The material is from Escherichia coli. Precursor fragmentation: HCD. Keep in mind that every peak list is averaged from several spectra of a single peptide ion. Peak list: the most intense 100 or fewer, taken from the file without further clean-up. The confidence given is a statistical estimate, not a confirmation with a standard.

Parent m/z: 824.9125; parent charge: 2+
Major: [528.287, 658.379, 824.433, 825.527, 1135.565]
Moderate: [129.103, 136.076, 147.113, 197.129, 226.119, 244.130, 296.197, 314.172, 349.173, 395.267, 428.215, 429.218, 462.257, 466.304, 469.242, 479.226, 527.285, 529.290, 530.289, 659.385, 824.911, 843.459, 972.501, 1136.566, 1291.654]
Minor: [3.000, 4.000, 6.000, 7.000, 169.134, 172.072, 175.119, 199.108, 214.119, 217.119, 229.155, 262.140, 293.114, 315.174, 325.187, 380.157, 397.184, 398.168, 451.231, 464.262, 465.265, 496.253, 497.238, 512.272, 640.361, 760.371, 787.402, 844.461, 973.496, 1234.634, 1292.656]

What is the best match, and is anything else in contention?
GSVNGVYEGQPVISDK (confidence 99%)

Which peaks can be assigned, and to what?
1135.565 (y10), 658.379 (y6), 349.173 (y3), 843.459 (y8), 226.119 (b3-H2O), 1136.566 (y10 isotope), 972.501 (y9), 462.257 (y4), 129.103 (y1-H2O), 244.130 (b3), 1291.654 (y12), 197.129 (PV internal), 147.113 (y1), 136.076 (Imm-Y), 824.911 (p++), 659.385 (y6 isotope), 398.168 (b5-NH3), 325.187 (QPV internal), 172.072 (NG internal), 214.119 (VN internal), 844.461 (y8 isotope), 973.496 (y9 isotope), 1234.634 (y11), 293.114 (YE internal), 169.134 (PV-CO internal), 262.140 (y2), 512.272 (PVISD internal), 497.238 (b6-NH3), 496.253 (b6-H2O), 1292.656 (y12 isotope), 397.184 (b5-H2O), 787.402 (y15-H2O++)

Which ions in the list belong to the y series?
y1, y2, y3, y4, y6, y8, y9, y10, y11 and y12.

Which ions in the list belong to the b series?
b3.

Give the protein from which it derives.
Cell shape-determining protein MreC (mreC, P16926), residues 140 to 155.

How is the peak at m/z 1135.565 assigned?
Peak at m/z 1135.565, assigned y10: the last 10 residues (YEGQPVISDK), charge 1+.